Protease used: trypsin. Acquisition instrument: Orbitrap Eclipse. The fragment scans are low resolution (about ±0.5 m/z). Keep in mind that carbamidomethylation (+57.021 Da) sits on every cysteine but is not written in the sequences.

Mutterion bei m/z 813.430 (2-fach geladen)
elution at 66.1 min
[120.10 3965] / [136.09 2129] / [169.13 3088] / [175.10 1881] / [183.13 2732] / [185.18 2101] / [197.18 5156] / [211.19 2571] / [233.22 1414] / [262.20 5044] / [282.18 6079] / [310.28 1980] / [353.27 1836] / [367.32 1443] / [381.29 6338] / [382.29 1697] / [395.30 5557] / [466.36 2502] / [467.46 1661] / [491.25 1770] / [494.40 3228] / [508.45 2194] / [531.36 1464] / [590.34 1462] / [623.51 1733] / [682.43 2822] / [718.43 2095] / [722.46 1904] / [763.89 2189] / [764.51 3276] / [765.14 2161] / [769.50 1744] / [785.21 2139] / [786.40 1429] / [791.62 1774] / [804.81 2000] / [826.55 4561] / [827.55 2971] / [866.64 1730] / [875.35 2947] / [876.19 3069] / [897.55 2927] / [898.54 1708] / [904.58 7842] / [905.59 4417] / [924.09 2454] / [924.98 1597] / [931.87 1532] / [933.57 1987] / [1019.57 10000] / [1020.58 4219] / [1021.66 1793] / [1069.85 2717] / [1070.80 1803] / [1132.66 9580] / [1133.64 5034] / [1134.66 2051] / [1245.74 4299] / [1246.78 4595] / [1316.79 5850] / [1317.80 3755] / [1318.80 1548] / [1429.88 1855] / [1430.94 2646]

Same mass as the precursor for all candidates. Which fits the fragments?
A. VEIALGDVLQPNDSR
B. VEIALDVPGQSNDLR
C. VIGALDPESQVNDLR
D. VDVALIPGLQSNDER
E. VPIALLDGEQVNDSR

Candidate E: VPIALLDGEQVNDSR. Matched b and y ions stand at 4 for A, 3 for B, 2 for C, 4 for D and 18 for E.

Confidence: firm
Interpreted peaks:
175.10  y1
262.20  y2
491.25  y4
590.34  y5
718.43  y6
904.58  y8
1019.57  y9
1132.66  y10
1245.74  y11
623.51  y11^2
1316.79  y12
1429.88  y13
197.18  b2
310.28  b3
381.29  b4
494.40  b5
722.46  b7
169.13  a2
353.27  a4
466.36  a5
804.81  precursor-H2O^2
382.29  b4 isotope
905.59  y8 isotope
1020.58  y9 isotope
1133.64  y10 isotope
1317.80  y12 isotope